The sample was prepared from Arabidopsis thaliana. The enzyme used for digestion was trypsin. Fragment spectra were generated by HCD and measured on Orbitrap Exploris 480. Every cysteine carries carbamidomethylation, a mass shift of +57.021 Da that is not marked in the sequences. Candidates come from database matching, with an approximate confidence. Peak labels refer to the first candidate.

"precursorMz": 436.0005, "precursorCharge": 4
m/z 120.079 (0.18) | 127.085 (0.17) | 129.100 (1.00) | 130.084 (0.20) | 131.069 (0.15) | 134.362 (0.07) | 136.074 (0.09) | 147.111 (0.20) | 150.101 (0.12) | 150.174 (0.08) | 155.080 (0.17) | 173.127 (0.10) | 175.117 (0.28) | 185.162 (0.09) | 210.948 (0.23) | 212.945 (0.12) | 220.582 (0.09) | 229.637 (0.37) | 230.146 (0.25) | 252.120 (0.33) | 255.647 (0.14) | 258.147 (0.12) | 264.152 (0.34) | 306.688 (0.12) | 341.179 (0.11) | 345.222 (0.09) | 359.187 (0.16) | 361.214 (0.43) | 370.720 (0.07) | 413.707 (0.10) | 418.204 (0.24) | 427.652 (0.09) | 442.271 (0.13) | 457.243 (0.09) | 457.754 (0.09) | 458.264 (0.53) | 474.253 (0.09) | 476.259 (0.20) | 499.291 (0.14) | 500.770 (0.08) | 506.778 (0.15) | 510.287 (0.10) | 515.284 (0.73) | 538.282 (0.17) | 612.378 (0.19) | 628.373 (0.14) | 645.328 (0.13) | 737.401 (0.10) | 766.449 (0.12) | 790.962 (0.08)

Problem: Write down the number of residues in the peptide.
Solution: 16 residues long.

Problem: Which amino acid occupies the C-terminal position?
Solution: Residue: arginine (R).

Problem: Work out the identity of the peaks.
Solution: {"175.12": "y1", "361.21": "y3", "458.26": "y4", "229.64": "y4(2+)", "515.28": "y5", "258.15": "y5(2+)", "628.37": "y6", "230.15": "b2", "359.19": "b3", "457.24": "b8(2+)", "506.78": "b9(2+)", "341.18": "b3-H2O"}

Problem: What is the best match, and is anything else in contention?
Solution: {"TKEPKVETVTLGPSVR": "99%"}

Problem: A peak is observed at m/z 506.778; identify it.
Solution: At m/z 506.778 the ion is b9(2+), which denotes the first 9 residues (TKEPKVETV), charge 2+.

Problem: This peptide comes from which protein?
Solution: Small ribosomal subunit protein uS11y (RPS14B, Q9CAX6), residues 6 to 21.

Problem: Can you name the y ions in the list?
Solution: y1, y3, y4, y5 and y6.